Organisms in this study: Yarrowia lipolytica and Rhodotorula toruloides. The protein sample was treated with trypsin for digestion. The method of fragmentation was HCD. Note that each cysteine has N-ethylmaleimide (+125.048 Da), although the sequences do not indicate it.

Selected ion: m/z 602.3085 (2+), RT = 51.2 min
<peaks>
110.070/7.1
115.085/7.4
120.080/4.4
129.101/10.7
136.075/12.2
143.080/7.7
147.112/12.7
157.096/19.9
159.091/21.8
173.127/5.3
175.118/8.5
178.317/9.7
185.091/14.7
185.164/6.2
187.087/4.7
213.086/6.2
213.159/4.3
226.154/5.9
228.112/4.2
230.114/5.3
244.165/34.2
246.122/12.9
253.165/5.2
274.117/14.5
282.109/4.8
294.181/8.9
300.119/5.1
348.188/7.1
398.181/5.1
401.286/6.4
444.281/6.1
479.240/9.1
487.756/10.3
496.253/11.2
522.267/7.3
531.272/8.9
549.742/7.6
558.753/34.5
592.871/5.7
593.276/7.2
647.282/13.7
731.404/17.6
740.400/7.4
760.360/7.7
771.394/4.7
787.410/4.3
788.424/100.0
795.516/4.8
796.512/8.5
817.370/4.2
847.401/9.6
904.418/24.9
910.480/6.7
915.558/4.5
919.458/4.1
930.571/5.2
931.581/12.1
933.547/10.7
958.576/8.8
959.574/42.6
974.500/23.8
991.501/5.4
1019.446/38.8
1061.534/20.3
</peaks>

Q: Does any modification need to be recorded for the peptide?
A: None to report.

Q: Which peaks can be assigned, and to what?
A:
175.118,y1
401.286,y3
731.404,y6
788.424,y7
974.500,y8
487.756,y8^2
1061.534,y9
531.272,y9^2
143.080,b2
230.114,b3
771.394,y7-NH3
479.240,y8-NH3^2
522.267,y9-H2O^2
398.181,b4-H2O
115.085,a2
159.091,W immonium

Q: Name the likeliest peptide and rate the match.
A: AASWGQSDILR 0.99